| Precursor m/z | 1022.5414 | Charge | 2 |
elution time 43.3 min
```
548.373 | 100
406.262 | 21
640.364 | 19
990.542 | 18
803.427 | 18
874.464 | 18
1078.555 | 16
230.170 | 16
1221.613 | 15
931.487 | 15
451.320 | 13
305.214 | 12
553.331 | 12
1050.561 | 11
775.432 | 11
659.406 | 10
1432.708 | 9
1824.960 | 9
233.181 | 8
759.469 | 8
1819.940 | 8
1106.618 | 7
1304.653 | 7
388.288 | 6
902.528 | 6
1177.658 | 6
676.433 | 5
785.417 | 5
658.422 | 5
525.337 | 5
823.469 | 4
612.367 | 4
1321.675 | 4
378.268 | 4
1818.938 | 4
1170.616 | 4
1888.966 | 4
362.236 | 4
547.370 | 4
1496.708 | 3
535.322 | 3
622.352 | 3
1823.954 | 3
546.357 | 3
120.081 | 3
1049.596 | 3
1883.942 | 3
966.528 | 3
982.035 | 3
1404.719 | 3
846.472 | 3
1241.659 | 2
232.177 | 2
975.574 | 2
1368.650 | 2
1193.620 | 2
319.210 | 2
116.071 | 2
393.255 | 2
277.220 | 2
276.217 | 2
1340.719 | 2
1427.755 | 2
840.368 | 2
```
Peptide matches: {"[TMTpro]-TFSYAGFE[Methyl]M[Oxidation]QPK[TMTpro]": 0.90}
PTMs: a TMTpro tag on the N-terminus, methylation on E8, oxidation on M9 and a TMTpro tag on K12
Theoretical neutral mass: 2043.0632 Da
Error: +2.4 ppm
Observed mass: 2043.068 Da
Residues the ladder does not order: none
Ions assigned:
451.320: y1
548.373: y2
676.433: y3
823.469: y4
966.528: y5
1170.616: y7
1241.659: y8
1404.719: y9
406.262: b1
553.331: b2
640.364: b3
803.427: b4
874.464: b5
931.487: b6
1078.555: b7
1221.613: b8
1368.650: b9
1496.708: b10
658.422: y3-H2O
659.406: y3-NH3
759.469: y4-CH4SO
902.528: y5-CH4SO
1049.596: y6-CH4SO
1106.618: y7-CH4SO
1177.658: y8-CH4SO
1340.719: y9-CH4SO
1427.755: y10-CH4SO
535.322: b2-H2O
622.352: b3-H2O
785.417: b4-H2O
1304.653: b9-CH4SO
1432.708: b10-CH4SO
378.268: a1
525.337: a2
612.367: a3
775.432: a4
846.472: a5
1050.561: a7
1193.620: a8
990.542: precursor-CH4SO++
120.081: imm F
305.214: cleaved tag

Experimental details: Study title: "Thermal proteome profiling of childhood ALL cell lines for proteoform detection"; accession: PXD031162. Organism(s): Homo sapiens. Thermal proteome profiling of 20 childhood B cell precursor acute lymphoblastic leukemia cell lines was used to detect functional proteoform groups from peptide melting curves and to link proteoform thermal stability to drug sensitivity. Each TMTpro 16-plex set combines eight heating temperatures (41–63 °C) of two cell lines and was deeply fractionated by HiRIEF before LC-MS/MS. Recorded for this sample: material: cells; health: childhood B cell precursor acute lymphoblastic leukemia; extract: soluble protein after heat treatment; fraction: 56. Proteins were digested with trypsin. The peptide ions were fragmented by HCD; the mass spectrometer was Q Exactive HF.